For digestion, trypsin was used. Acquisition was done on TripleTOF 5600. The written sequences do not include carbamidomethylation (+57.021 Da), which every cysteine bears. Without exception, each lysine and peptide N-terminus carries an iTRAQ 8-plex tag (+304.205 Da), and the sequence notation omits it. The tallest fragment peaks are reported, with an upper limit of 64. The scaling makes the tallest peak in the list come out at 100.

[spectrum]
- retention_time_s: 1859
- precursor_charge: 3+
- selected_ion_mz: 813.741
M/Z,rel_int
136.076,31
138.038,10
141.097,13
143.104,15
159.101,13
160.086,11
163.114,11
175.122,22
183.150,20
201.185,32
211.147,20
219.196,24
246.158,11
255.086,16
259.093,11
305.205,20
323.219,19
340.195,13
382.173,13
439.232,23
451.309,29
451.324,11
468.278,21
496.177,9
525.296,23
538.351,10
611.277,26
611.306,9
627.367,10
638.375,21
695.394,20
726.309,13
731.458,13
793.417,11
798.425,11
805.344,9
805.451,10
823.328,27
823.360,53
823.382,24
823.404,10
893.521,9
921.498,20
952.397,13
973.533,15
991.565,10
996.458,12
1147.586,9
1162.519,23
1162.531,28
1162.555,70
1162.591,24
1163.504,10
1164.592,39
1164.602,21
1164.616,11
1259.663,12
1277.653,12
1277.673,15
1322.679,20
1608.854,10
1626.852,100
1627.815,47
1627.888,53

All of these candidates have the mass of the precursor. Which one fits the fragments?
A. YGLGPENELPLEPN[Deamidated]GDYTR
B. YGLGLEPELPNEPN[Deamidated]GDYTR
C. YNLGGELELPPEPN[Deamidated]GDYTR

It's A: YGLGPENELPLEPN[Deamidated]GDYTR.

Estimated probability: 99%
Fragment ions:
- 175.12: y1
- 439.23: y3
- 611.28: y5
- 726.31: y6
- 823.36: y7
- 952.40: y8
- 1162.53: y10
- 468.28: b1
- 525.30: b2
- 638.38: b3
- 695.39: b4
- 921.50: b6
- 1164.59: b8
- 1277.67: b9
- 805.34: y7-H2O
- 1259.66: b9-H2O
- 136.08: Imm-Y